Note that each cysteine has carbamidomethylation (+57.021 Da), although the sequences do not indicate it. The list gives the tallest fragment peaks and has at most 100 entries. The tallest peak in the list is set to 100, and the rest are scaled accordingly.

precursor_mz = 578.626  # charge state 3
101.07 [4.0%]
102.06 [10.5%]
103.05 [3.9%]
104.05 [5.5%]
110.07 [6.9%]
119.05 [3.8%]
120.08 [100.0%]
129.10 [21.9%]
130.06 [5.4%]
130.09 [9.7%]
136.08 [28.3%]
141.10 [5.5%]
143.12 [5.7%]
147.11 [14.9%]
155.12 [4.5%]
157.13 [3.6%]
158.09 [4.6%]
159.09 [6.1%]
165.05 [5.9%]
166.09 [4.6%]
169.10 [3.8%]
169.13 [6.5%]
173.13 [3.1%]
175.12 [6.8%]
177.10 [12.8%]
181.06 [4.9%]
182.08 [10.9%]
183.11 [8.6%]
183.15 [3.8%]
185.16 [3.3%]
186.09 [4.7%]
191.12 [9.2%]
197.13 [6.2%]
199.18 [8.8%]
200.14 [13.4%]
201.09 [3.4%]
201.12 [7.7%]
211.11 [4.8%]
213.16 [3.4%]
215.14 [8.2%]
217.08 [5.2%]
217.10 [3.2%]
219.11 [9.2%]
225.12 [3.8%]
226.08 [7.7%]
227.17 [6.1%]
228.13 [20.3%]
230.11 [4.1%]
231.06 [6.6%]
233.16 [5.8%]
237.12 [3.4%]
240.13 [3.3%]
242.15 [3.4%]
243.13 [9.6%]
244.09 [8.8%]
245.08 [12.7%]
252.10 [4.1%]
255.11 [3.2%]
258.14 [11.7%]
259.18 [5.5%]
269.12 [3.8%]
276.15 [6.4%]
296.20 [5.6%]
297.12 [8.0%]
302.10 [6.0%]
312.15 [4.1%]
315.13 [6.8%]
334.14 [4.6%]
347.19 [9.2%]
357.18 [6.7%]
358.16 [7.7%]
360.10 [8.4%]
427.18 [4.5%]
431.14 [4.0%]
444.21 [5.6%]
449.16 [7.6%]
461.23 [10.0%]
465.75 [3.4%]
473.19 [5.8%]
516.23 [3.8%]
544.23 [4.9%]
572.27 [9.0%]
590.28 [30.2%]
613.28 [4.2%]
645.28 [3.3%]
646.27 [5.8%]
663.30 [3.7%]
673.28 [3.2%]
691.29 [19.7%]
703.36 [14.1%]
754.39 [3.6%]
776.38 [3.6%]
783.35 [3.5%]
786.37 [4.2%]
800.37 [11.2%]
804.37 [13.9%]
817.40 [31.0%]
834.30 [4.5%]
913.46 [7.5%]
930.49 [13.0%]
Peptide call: FADDELLLNIENAEK
Reliability: 99%
Alternatives: none
Modifications: none | Elemental formula: C76H120N18O28 | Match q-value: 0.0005 | Neutral mass: 1732.856 Da | Residues whose order the peaks leave open: F1-A2, E5-L6
Fragment ions: 147.11 y1, 276.15 y2, 347.19 y3, 461.23 y4, 590.28 y5, 703.36 y6, 817.40 y7, 930.49 y8, 465.75 y8 2+, 219.11 b2, 334.14 b3, 449.16 b4, 691.29 b6, 804.37 b7, 129.10 y1-H2O, 130.09 y1-NH3, 258.14 y2-H2O, 444.21 y4-NH3, 572.27 y5-H2O, 800.37 y7-NH3, 913.46 y8-NH3, 673.28 b6-H2O, 786.37 b7-H2O, 191.12 a2, 663.30 a6, 776.38 a7, 158.09 int(NA-CO), 186.09 int(NA), 199.18 int(LL-CO), 200.14 int(LN-CO), 201.09 int(AE), 215.14 int(EL-CO), 217.08 int(DE-CO), 225.12 int(EL-H2O), 226.08 int(EN-H2O), 227.17 int(LL), 228.13 int(LN), 231.06 int(DD), 243.13 int(EL), 244.09 int(EN), 245.08 int(DE), 297.12 int(ENA-H2O), 302.10 int(ADD), 315.13 int(ENA), 357.18 int(NIE), 358.16 int(DEL), 360.10 int(DDE), 431.14 int(ADDE), 473.19 int(DDEL), 102.06 imm(E), 120.08 imm(F)

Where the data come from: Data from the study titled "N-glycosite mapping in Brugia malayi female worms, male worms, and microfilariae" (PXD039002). Species sampled: Brugia malayi. The sample: material: microfilariae; time: microfilariae; treatment: PNGase F deglycosylation in 18O water; extract: total tryptic peptides (no enrichment). For digestion, trypsin was used. Peptides were fragmented with HCD and the spectra were recorded on Q Exactive.